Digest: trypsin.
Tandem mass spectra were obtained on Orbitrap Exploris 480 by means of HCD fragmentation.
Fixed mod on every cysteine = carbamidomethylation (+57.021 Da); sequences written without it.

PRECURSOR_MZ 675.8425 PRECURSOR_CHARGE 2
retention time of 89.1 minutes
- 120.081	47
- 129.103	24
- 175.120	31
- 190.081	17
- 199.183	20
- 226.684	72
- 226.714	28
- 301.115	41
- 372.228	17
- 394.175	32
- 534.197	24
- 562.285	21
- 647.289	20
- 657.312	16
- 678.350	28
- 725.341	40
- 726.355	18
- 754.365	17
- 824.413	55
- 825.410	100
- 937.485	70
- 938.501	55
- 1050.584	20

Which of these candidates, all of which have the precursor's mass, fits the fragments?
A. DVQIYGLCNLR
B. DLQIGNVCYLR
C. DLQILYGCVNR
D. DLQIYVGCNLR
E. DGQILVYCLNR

Answer: E
For the b and y ions, the match counts are 2 for A, 2 for B, 1 for C, 2 for D and 7 for E.

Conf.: 99%
Assigned peaks:
| m/z | ion |
|---|---|
| 175.12 | y1 |
| 301.12 | b3 |
| 562.29 | y4 |
| 725.34 | y5 |
| 824.41 | y6 |
| 937.49 | y7 |
| 1050.58 | y8 |